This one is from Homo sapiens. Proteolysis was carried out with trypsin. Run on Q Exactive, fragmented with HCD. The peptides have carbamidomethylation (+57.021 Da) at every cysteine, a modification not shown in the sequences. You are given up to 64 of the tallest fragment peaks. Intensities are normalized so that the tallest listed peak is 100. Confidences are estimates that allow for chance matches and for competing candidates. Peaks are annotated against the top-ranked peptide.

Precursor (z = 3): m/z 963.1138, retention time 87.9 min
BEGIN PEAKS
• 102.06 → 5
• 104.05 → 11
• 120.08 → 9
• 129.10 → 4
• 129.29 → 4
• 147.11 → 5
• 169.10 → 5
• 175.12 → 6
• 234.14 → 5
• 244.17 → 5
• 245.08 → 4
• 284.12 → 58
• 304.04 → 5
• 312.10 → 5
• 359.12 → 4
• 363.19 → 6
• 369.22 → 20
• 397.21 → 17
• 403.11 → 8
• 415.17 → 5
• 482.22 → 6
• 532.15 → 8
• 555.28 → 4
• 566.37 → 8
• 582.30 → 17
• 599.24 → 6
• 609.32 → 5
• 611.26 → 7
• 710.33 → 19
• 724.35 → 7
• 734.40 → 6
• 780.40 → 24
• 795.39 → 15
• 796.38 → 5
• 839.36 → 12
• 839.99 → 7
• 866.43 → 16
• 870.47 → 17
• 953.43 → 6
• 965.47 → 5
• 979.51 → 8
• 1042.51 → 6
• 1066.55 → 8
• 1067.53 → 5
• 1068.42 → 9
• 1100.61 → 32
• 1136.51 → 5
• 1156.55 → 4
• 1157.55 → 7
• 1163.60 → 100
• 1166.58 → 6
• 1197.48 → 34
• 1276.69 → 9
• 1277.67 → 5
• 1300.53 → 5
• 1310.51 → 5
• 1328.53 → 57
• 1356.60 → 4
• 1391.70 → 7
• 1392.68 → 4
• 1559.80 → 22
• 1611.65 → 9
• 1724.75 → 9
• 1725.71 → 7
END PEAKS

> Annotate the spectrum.
  102.06 immonium E
  104.05 immonium M
  120.08 immonium F
  129.10 y_1-H2O
  147.11 y_1
  169.10 PA internal
  234.14 y_2
  245.08 DE internal
  284.12 PAD internal
  359.12 END internal
  363.19 y_3
  369.22 PSLA internal
  397.21 PADL internal
  415.17 MPAD internal
  482.22 b_4
  555.28 PSLAAD internal
  582.30 y_11^2
  599.24 b_10^2
  609.32 y_5
  611.26 b_5
  710.33 b_6
  724.35 y_6
  780.40 y_15^2
  795.39 y_7
  839.36 b_7
  866.43 y_8
  953.43 b_8
  979.51 y_9
  1066.55 y_10
  1068.42 b_9
  1163.60 y_11
  1197.48 b_10
  1276.69 y_12
  1300.53 a_11
  1310.51 b_11-H2O
  1328.53 b_11
  1391.70 y_13
  1559.80 y_15
  1611.65 b_14
  1724.75 b_15

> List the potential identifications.
1. HCIAEVENDEMPADLPSLAADFVESK: 99%

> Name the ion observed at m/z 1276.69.
The signal at m/z 1276.69 corresponds to y_12, namely the last 12 residues (LPSLAADFVESK), charge 1+.